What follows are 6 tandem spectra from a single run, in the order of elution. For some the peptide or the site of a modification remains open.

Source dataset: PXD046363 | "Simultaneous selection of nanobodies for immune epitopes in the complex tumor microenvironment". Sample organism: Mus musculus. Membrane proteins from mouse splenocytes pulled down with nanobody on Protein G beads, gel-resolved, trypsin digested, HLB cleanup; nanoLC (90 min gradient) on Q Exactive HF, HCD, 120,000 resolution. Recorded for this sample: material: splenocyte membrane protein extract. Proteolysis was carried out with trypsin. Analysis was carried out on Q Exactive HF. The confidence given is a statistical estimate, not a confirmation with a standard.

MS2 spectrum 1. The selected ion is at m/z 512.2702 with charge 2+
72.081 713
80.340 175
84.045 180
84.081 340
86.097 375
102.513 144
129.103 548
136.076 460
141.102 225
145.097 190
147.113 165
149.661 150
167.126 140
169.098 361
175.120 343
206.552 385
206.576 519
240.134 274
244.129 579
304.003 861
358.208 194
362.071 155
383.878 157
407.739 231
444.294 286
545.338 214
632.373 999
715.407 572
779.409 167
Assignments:
175.120,y1
444.294,y4
545.338,y5
632.373,y6
779.409,y7
244.129,b3
715.407,y7-64
72.081,V immonium
86.097,L/I immonium
First choice: SGVM[Oxidation]STGLVR picked at isotope +1 [0.99]

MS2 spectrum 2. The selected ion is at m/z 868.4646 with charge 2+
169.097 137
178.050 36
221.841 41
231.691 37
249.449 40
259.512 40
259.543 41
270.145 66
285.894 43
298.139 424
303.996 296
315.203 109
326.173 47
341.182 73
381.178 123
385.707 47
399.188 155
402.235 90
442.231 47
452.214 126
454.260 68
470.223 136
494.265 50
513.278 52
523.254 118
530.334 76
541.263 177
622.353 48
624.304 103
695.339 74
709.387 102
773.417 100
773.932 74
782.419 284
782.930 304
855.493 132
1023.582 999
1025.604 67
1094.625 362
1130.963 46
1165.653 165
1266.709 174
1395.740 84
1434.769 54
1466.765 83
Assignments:
315.203,y3
402.235,y4
530.334,y5
855.493,y8
1023.582,y10
1094.625,y11
1165.653,y12
1266.709,y13
1395.740,y14
1466.765,y15
782.419,y16(2+)
270.145,b3
341.182,b4
470.223,b5
773.417,y16-18(2+)
452.214,b5-18
624.304,b7-18
695.339,b8-18
442.231,a5
169.097,int AP
298.139,int PAE
326.173,int PVE
399.188,int PAET
541.263,int PAETAA
622.353,int PAPVEK
First choice: TAPAETAAPAPVEKSPAK [0.99]

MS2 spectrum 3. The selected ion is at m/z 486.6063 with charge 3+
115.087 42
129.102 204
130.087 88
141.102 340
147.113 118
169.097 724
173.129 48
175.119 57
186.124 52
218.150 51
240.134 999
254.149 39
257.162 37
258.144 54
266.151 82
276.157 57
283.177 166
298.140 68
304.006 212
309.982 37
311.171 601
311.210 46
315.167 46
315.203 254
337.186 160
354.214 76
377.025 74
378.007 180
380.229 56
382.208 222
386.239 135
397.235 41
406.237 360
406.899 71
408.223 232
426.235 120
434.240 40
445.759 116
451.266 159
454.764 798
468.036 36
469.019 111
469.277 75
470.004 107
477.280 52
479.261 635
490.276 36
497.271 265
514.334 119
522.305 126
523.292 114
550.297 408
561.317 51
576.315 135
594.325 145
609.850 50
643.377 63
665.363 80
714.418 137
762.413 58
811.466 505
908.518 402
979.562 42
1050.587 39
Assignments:
147.113,y1
218.150,y2
315.203,y3
386.239,y4
514.334,y5
643.377,y6
714.418,y7
811.466,y8
406.237,y8(2+)
908.518,y9
454.764,y9(2+)
979.562,y10
490.276,y10(2+)
1050.587,y11
561.317,y12(2+)
609.850,y13(2+)
406.899,y13(3+)
169.097,b2
240.134,b3
337.186,b4
408.223,b5
479.261,b6
550.297,b7
129.102,y1-18
130.087,y1-17
397.235,y8-18(2+)
445.759,y9-18(2+)
141.102,a2
380.229,a5
451.266,a6
522.305,a7
258.144,int EK
266.151,int APP
298.140,int PAE
311.171,int AAPA
426.235,int PAEK
497.271,int PAEKA
594.325,int PPAEKA
First choice: PAAPAAAPPAEKAPAK [0.99]

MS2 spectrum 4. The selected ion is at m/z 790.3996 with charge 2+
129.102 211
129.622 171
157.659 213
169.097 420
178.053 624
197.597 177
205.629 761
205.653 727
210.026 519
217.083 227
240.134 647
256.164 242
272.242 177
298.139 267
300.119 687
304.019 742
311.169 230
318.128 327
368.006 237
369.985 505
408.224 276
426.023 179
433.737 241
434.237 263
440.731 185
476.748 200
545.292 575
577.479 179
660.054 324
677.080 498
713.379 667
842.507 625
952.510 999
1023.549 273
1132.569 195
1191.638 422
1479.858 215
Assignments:
545.292,y5
713.379,y7
952.510,y10
1023.549,y11
1191.638,y13
217.083,b2
318.128,b3
1132.569,b13
300.119,b3-18
240.134,int APA
298.139,int PAE
311.169,int APAA
408.224,int PAAPA
First choice: SETAPAAPAAPAPAEKT [0.99]

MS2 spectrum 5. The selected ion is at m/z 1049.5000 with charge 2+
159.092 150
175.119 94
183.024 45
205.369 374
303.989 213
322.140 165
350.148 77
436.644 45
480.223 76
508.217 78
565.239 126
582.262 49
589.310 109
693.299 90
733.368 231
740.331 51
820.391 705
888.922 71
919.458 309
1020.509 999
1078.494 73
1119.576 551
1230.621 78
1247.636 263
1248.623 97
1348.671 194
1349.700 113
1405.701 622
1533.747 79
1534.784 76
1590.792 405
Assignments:
820.391,b7
919.458,b8
582.262,b10(2+)
First choice: GRMSMKEVDEQ[Deamidated]M[Oxidation]LAIQSK [0.20] or GRMSMKEVDEQM[Oxidation]LAIQ[Deamidated]SK [0.15] or another sequence or form [0.65]

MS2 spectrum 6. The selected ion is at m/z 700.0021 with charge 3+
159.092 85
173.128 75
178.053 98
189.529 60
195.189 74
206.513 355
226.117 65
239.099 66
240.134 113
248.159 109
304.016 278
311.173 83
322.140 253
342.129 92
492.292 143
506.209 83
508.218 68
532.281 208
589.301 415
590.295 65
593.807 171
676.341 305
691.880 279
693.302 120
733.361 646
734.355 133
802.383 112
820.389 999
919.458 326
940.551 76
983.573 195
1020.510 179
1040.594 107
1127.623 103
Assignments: none
First choice: no peptide assigned